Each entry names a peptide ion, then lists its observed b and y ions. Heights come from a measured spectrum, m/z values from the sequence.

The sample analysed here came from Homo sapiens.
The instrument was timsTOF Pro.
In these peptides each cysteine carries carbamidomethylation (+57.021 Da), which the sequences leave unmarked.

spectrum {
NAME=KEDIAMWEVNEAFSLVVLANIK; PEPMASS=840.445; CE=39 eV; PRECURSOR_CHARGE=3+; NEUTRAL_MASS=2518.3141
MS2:
374.2398 [75] <y3>; 445.2769 [68] <y4>; 486.2558 [45] <b4>; 551.7655 [65] <b9²⁺>;
557.2930 [25] <b5>; 558.3610 [41] <y5>; 608.7870 [62] <b10²⁺>; 657.4294 [70] <y6>;
673.3083 [46] <b11²⁺>; 688.3334 [39] <b6>; 708.8268 [59] <b12²⁺>; 756.4978 [84] <y7>;
869.5818 [36] <y8>; 874.4128 [48] <b7>; 916.5013 [61] <y16²⁺>; 956.6139 [100] <y9>;
1003.4553 [33] <b8>; 1102.5238 [75] <b9>; 1103.6823 [33] <y10>; 1416.6464 [38] <b12>
}

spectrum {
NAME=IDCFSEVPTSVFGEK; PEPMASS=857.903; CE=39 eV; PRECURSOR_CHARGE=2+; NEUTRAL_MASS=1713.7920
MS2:
333.1768 [47] <y3>; 389.1489 [54] <b3>; 480.2453 [26] <y4>; 536.2173 [48] <b4>;
579.3137 [32] <y5>; 623.2494 [33] <b5>; 666.3457 [18] <y6>; 752.2920 [43] <b6>;
767.3934 [29] <y7>; 851.3604 [31] <b7>; 864.4462 [100] <y8>; 963.5146 [51] <y9>;
1092.5571 [51] <y10>; 1179.5892 [37] <y11>; 1326.6576 [4] <y12>; 1486.6882 [14] <y13>
}

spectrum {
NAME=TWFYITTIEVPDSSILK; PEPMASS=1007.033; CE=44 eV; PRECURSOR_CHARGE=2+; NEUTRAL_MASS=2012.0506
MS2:
288.1343 [78] <b2>; 435.2027 [48] <b3>; 598.2660 [48] <b4>; 711.3501 [64] <b5>;
759.4247 [90] <y7>; 812.3978 [38] <b6>; 858.4931 [100] <y8>; 913.4454 [42] <b7>;
987.5357 [23] <y9>; 1026.5295 [42] <b8>; 1100.6198 [20] <y10>; 1155.5721 [46] <b9>;
1201.6675 [18] <y11>; 1302.7151 [61] <y12>; 1415.7992 [15] <y13>
}

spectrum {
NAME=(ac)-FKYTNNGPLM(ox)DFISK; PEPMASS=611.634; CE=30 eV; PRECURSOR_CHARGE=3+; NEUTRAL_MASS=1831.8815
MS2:
483.7519 [34] <y8²⁺>; 494.2973 [35] <y4>; 539.2719 [56] <b9²⁺>; 582.2922 [25] <b4>;
609.3243 [100] <y5>; 756.3597 [34] <y6>; 867.3995 [20] <b7>; 869.4437 [19] <y7>;
964.4523 [23] <b8>; 966.4965 [10] <y8>; 1077.5364 [16] <b9>
}

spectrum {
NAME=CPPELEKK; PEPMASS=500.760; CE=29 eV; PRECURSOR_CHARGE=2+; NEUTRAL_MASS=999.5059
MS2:
275.2078 [100] <y2>; 404.2504 [64] <y3>; 484.1860 [78] <b4>; 517.3344 [83] <y4>;
597.2701 [68] <b5>; 646.3770 [72] <y5>; 726.3127 [100] <b6>; 743.4298 [75] <y6>;
840.4825 [73] <y7>; 854.4077 [45] <b7>
}

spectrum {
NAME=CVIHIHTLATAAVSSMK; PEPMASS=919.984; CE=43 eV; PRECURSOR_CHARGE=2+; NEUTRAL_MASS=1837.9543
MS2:
510.2493 [99] <b4>; 622.3229 [89] <y6>; 623.3334 [43] <b5>; 693.3600 [50] <y7>;
760.3923 [77] <b6>; 794.4077 [55] <y8>; 861.4399 [30] <b7>; 865.4448 [74] <y9>;
974.5240 [99] <b8>; 978.5289 [64] <y10>; 1045.5612 [55] <b9>; 1216.6354 [98] <y12>;
1217.6460 [100] <b11>; 1288.6831 [84] <b12>
}